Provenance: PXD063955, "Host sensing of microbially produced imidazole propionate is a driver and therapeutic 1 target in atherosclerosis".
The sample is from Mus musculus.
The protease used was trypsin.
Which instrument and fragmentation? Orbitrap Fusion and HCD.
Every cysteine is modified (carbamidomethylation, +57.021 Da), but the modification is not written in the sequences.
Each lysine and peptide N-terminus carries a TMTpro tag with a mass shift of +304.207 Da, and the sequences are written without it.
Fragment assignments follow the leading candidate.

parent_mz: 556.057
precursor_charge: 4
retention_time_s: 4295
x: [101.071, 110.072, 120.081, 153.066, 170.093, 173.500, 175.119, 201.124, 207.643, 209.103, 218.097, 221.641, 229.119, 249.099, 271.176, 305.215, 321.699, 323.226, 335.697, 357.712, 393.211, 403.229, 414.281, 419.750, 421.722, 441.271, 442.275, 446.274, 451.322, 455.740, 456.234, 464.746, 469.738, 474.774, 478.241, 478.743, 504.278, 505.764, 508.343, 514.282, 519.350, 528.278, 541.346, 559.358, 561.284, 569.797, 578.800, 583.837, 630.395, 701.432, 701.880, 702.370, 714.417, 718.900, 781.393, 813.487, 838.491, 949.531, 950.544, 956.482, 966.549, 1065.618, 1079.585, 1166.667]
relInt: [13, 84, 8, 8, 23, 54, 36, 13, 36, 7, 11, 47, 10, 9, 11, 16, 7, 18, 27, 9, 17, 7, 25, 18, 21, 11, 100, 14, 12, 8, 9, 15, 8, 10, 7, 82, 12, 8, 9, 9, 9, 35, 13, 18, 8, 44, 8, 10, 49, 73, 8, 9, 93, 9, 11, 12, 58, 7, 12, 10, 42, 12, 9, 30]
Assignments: b1 442.275, imm H 110.072, b6^2 478.743, y7 701.432, y8 838.491, y6 630.395, b1^2 221.641, b8-H2O^2 569.797, y9 966.549, y1 175.119, b7^2 528.278, y11 1166.667, b3^2 335.697, a1 414.281, b5^2 421.722, y8^2 419.750, y5 559.358, b4^2 393.211, cleaved tag 305.215, y4 446.274, imm Q 101.071, b2 541.346, internal VT 201.124, y10 1065.618, b2^2 271.176, y11^2 583.837, b6 956.482, internal VE 229.119, y9-H2O^2 474.774, y14^2 718.900, b6-H2O^2 469.738, b8^2 578.800, y9-NH3 949.531, internal HA 209.103
Candidates:
* HVEDGNVTVQHAALSALR [0.99]
Modified residues: only the fixed ones | Matched intensity: 68% | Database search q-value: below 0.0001 | Order not fixed by the main ion series: S15-L17